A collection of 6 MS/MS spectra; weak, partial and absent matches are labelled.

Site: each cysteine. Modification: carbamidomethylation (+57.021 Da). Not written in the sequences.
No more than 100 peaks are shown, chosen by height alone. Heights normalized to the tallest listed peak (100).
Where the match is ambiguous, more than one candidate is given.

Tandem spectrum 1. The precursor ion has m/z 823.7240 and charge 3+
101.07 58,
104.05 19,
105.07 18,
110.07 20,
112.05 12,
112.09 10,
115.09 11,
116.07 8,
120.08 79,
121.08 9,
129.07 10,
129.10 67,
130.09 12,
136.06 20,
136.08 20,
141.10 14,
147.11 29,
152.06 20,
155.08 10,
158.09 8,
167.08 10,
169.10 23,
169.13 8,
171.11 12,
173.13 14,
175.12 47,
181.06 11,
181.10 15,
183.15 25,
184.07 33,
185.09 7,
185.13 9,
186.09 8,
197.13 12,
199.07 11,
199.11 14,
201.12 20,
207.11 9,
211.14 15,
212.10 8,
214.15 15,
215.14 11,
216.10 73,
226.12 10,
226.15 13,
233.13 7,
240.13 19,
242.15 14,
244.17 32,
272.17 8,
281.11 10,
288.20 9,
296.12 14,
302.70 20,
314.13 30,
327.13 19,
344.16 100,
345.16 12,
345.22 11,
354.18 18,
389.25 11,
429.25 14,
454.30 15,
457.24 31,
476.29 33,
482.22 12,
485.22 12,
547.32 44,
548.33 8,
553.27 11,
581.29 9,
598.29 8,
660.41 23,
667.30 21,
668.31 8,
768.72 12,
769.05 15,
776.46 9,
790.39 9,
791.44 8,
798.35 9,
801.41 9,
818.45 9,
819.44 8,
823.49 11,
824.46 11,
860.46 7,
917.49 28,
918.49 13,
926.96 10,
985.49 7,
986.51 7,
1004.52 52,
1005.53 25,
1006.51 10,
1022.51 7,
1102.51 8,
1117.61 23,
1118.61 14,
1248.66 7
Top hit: SQQIPTDPAANMLSGS(ph)MLASTLR - 95%
Error: +2.5 ppm; Explained intensity: 45%; From protein: Vacuolar membrane-associated protein iml1 (iml1, Q7S9J6); Position in protein: 905-927
Annotation:
- 175.12: y1
- 288.20: y2
- 389.25: y3
- 476.29: y4
- 547.32: y5
- 660.41: y6
- 791.44: y7
- 1102.51: y10
- 216.10: b2
- 344.16: b3
- 457.24: b4
- 158.09: y1-NH3
- 860.46: y8-H3PO4
- 917.49: y9-H3PO4
- 1004.52: y10-H3PO4
- 1117.61: y11-H3PO4
- 1248.66: y12-H3PO4
- 801.41: y16-H3PO4++
- 199.07: b2-NH3
- 327.13: b3-NH3
- 429.25: a4
- 240.13: internal PAA
- 296.12: internal PTD-H2O
- 314.13: internal PTD
- 354.18: internal PAAN
- 485.22: internal PAANM
- 101.07: immonium Q
- 104.05: immonium M
- 112.09: immonium R-NH3
- 345.16: b3 isotope
- 548.33: y5 isotope
- 918.49: y9-H3PO4 isotope
- 1005.53: y10-H3PO4 isotope
- 1118.61: y11-H3PO4 isotope

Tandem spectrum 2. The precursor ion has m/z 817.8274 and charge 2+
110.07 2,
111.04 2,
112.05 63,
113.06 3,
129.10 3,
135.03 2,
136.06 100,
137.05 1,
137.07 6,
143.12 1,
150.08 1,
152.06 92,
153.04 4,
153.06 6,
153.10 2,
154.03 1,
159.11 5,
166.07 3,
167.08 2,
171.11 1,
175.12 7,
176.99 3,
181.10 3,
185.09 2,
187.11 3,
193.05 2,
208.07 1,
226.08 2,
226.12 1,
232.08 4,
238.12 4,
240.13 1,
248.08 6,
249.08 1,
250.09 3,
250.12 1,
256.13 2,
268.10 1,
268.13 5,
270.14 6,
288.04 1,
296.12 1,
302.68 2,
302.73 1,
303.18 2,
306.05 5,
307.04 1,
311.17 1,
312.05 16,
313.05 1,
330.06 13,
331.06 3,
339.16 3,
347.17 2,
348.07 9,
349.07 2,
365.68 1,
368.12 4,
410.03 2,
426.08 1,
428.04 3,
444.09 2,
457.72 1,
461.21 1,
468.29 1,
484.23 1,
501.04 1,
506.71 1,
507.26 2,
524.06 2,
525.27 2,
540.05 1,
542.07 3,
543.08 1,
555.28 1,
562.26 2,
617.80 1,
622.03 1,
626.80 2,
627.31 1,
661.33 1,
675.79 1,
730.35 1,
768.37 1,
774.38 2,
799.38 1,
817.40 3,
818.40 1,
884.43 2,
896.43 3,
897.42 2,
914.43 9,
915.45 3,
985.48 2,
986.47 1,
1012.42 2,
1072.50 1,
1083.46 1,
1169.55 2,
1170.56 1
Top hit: SVT(ph)PSAPSS(ph)VTNGDR - 50%; or SVT(ph)PSAPS(ph)SVTNGDR - 25%; or S(ph)VTPSAPSS(ph)VTNGDR - 10%
Annotation under the best match:
- 175.12: y1
- 347.17: y3
- 461.21: y4
- 562.26: y5
- 661.33: y6
- 506.71: y9++
- 187.11: b2
- 368.12: b3
- 730.35: y7-H3PO4
- 365.68: y7-H3PO4++
- 914.43: y9-H3PO4
- 457.72: y9-H3PO4++
- 1072.50: y11-H3PO4
- 1169.55: y12-H3PO4
- 675.79: y13-H3PO4++
- 270.14: b3-H3PO4
- 525.27: b6-H3PO4
- 159.11: a2
- 1170.56: y12-H3PO4 isotope

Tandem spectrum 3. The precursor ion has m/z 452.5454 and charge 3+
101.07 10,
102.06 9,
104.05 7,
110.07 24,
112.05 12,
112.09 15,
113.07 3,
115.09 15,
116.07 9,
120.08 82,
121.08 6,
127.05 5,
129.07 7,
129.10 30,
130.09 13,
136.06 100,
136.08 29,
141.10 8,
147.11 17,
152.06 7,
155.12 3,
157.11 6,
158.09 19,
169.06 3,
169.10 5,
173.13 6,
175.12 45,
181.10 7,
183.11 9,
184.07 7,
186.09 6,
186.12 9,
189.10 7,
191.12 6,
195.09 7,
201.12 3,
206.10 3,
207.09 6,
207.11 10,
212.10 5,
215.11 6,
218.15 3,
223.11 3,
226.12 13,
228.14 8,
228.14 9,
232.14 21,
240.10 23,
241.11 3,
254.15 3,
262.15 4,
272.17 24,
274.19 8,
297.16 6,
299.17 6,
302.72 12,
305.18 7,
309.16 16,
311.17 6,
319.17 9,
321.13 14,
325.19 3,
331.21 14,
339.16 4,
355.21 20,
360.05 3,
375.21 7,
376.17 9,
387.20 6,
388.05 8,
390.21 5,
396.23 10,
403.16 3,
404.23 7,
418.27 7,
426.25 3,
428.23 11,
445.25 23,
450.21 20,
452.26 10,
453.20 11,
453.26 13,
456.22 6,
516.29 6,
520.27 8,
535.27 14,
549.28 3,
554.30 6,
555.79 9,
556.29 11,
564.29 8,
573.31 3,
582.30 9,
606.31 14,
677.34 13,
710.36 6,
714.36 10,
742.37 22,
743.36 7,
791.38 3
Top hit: FARPGS(ph)SGANVGR - 55%; or FARPGSS(ph)GANVGR - 45%
From protein: Nuclear protein bimA (NCU00213, Q7RXL4); Position in protein: 417-429
Annotation under the best match:
- 175.12: y1
- 232.14: y2
- 331.21: y3
- 445.25: y4
- 516.29: y5
- 573.31: y6
- 375.21: b3
- 157.11: y1-H2O
- 158.09: y1-NH3
- 215.11: y2-NH3
- 428.23: y4-NH3
- 556.29: y6-NH3
- 520.27: y11-H3PO4++
- 555.79: y12-H3PO4++
- 742.37: b8-H3PO4
- 191.12: a2
- 112.09: immonium R-NH3
- 120.08: immonium F
- 121.08: immonium F isotope

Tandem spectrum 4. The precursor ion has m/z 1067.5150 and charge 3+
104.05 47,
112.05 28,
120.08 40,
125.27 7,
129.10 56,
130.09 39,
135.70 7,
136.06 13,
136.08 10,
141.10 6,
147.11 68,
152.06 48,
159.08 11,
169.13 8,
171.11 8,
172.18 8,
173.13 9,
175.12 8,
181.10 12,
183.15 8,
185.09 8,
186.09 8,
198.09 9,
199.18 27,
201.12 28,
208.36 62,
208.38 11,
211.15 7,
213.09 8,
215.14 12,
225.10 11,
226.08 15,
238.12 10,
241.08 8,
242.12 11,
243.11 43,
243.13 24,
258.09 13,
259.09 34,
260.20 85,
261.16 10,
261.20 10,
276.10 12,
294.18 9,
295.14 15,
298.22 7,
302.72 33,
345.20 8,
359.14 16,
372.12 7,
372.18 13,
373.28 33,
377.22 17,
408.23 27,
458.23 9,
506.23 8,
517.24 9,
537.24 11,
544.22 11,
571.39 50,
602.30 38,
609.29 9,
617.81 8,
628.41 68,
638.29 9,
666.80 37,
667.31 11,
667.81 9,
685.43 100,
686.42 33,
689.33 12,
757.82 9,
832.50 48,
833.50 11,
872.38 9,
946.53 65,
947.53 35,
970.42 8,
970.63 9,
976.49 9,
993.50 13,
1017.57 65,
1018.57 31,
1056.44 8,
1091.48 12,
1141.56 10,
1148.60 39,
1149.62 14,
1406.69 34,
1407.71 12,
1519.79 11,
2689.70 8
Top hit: QNPPS(ph)LSSTVTTGMSLIEEMANFGGPTLLK - 35%; or QNPPSLS(ph)STVTTGMSLIEEMANFGGPTLLK - 30%; or QNPPSLSS(ph)TVTTGMSLIEEMANFGGPTLLK - 25%; or QNPPSLSST(ph)VTTGMSLIEEMANFGGPTLLK - 10%
From protein: Transcription factor TamA (NCU05994, V5IKT2); Position in protein: 127-156
Annotation under the best match:
- 147.11: y1
- 260.20: y2
- 373.28: y3
- 571.39: y5
- 628.41: y6
- 685.43: y7
- 832.50: y8
- 946.53: y9
- 1017.57: y10
- 1148.60: y11
- 1406.69: y13
- 1519.79: y14
- 243.11: b2
- 1091.48: b10
- 129.10: y1-H2O
- 130.09: y1-NH3
- 225.10: b2-H2O
- 226.08: b2-NH3
- 506.23: b5-H3PO4
- 993.50: b10-H3PO4
- 159.08: internal TG
- 173.13: internal LS-CO
- 186.09: internal AN
- 201.12: internal LS
- 215.14: internal TL
- 241.08: internal EE-H2O
- 243.13: internal IE
- 258.09: internal GMS-H2O
- 259.09: internal EE
- 276.10: internal GMS
- 372.18: internal IEE
- 104.05: immonium M
- 120.08: immonium F
- 261.20: y2 isotope
- 686.42: y7 isotope
- 833.50: y8 isotope
- 947.53: y9 isotope
- 1018.57: y10 isotope
- 1407.71: y13 isotope

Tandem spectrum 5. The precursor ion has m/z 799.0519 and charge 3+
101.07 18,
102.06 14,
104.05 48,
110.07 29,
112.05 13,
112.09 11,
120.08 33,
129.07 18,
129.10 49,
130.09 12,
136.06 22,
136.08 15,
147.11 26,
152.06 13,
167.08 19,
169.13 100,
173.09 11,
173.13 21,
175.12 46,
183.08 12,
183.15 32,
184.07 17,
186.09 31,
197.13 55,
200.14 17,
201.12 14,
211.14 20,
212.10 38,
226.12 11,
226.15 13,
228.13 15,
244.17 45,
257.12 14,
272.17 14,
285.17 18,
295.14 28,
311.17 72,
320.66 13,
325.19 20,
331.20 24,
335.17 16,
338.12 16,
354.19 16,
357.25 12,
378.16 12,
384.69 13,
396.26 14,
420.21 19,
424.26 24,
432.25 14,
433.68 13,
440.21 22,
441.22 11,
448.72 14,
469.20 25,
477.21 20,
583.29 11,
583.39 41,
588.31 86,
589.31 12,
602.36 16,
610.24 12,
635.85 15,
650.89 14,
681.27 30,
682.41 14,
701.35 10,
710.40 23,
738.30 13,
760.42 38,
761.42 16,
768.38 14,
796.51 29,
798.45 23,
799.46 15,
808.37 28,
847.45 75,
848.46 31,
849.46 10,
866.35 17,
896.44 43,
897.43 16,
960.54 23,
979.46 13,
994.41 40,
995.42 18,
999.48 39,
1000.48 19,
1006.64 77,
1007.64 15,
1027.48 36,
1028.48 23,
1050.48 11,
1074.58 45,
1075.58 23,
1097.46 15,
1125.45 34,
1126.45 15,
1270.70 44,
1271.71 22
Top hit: RQS(ph)SAAGQAGMPVNLSGTGLTSPK - 70%; or RQSS(ph)AAGQAGMPVNLSGTGLTSPK - 25%
From protein: Cullin binding protein CanA (NCU08875, V5IKW9); Position in protein: 483-506
Annotation under the best match:
- 147.11: y1
- 244.17: y2
- 331.20: y3
- 432.25: y4
- 760.42: y8
- 847.45: y9
- 960.54: y10
- 1074.58: y11
- 1270.70: y13
- 635.85: y13++
- 285.17: b2
- 610.24: b5
- 681.27: b6
- 738.30: b7
- 866.35: b8
- 433.68: b8++
- 469.20: b9++
- 994.41: b10
- 1125.45: b11
- 129.10: y1-H2O
- 130.09: y1-NH3
- 226.15: y2-H2O
- 354.19: b3-H3PO4
- 583.29: b6-H3PO4
- 320.66: b7-H3PO4++
- 768.38: b8-H3PO4
- 384.69: b8-H3PO4++
- 420.21: b9-H3PO4++
- 896.44: b10-H3PO4
- 448.72: b10-H3PO4++
- 1027.48: b11-H3PO4
- 1097.46: a11
- 257.12: internal AGQ
- 311.17: internal PVN
- 424.26: internal PVNL
- 101.07: immonium Q
- 104.05: immonium M
- 112.09: immonium R-NH3
- 848.46: y9 isotope
- 849.46: y9 2nd isotope
- 897.43: b10-H3PO4 isotope
- 995.42: b10 isotope
- 1028.48: b11-H3PO4 isotope
- 1075.58: y11 isotope
- 1126.45: b11 isotope
- 1271.71: y13 isotope

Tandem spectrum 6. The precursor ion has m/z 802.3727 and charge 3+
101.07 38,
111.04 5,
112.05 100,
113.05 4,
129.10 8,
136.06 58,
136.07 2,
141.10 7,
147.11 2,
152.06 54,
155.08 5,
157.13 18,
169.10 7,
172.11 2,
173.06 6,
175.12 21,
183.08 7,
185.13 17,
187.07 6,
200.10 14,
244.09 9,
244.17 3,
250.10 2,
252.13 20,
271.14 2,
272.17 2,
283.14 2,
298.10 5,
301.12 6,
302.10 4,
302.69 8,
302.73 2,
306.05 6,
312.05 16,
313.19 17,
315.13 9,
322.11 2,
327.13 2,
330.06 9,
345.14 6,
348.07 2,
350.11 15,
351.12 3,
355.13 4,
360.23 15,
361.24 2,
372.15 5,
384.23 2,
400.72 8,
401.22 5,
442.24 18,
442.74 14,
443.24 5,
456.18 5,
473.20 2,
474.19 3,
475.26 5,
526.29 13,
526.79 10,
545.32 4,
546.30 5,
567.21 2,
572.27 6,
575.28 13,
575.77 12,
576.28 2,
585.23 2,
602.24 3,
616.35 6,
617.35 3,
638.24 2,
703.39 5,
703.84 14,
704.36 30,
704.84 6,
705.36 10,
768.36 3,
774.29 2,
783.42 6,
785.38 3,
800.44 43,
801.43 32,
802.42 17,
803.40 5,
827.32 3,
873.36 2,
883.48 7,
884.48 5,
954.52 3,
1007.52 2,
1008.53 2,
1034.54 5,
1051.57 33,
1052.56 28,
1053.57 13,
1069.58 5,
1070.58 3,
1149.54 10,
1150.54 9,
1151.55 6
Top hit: LAQADGETAGDQVPAT(ph)PSAANGKR - 99%
Error: -2.4 ppm; Explained intensity: 39%; From protein: Histone acetyltransferase type B catalytic subunit (hat-1, Q7RYU8); Position in protein: 459-482
Annotation:
- 175.12: y1
- 360.23: y3
- 545.32: y5
- 616.35: y6
- 703.39: y7
- 800.44: y8
- 400.72: y8++
- 1149.54: y11
- 575.28: y11++
- 185.13: b2
- 313.19: b3
- 384.23: b4
- 172.11: y3-NH3++
- 783.42: y8-NH3
- 883.48: y9-H3PO4
- 442.24: y9-H3PO4++
- 954.52: y10-H3PO4
- 1051.57: y11-H3PO4
- 526.29: y11-H3PO4++
- 768.36: b8-H2O
- 157.13: a2
- 244.09: internal ADG
- 271.14: internal AQA
- 301.12: internal GDQ
- 302.10: internal DGE
- 315.13: internal QAD
- 345.14: internal TAGD
- 350.11: internal PAT(ph)
- 372.15: internal QADG
- 101.07: immonium Q
- 351.12: internal PAT(ph) isotope
- 361.24: y3 isotope
- 526.79: y11-H3PO4++ isotope
- 617.35: y6 isotope
- 884.48: y9-H3PO4 isotope
- 1150.54: y11 isotope
- 1151.55: y11 2nd isotope

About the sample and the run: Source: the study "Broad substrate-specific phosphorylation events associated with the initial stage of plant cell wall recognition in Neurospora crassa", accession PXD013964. The sample was prepared from Neurospora crassa. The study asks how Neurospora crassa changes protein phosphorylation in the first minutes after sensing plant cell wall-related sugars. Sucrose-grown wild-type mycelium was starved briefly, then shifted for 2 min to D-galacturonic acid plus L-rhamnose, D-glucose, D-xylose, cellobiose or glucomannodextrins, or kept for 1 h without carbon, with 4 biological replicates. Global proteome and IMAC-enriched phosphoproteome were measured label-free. Digest: trypsin. Instrument of acquisition: Q Exactive.